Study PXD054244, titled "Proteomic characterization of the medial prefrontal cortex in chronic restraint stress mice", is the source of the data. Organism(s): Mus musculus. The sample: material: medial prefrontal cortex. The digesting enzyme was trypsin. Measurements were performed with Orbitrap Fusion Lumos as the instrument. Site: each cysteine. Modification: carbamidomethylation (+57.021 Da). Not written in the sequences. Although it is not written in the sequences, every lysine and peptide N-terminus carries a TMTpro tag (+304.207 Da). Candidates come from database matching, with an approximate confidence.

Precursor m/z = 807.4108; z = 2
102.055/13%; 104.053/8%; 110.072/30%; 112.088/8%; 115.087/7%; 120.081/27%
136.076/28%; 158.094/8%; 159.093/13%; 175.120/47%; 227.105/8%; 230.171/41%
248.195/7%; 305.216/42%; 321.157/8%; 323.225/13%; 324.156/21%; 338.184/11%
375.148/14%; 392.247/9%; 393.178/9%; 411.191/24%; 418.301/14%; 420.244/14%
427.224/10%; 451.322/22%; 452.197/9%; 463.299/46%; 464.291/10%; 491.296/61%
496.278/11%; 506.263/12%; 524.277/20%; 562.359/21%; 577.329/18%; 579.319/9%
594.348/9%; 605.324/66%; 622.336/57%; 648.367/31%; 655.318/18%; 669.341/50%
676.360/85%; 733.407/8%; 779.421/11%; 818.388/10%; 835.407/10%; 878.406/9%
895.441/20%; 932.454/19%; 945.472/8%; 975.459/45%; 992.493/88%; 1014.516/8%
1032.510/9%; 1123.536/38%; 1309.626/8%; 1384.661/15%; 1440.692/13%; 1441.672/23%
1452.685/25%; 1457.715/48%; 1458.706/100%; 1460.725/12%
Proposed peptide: WMPPESIMYR
Confidence in the match: 0.99
Mods: only the fixed ones | Molecular formula: C68[13C]7H113N15[15N]2O18S2 | Calculated monoisotopic mass: 1612.8066 Da | Explained intensity: 48% | Backbone bonds with an ion: 7 of 9 | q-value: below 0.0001 | Observed mass: 1612.807 Da
Annotation: 102.055 [immonium E], 104.053 [immonium M], 112.088 [immonium R-NH3], 136.076 [immonium Y], 158.094 [y1-NH3+], 159.093 [immonium W], 175.120 [y1+], 305.216 [whole tag], 321.157 [y2-NH3+], 324.156 [PPE internal], 338.184 [y2+], 411.191 [PPES internal], 427.224 [PESI internal], 452.197 [y3-NH3+], 463.299 [a1+], 491.296 [b1+], 524.277 [PPESI internal], 594.348 [a2+], 622.336 [b2+], 655.318 [PPESIM internal], 669.341 [y5+], 878.406 [y7-NH3+], 895.441 [y7+], 975.459 [y8-NH3+], 992.493 [y8+], 1014.516 [b6-H2O+], 1032.510 [b6+], 1123.536 [y9+]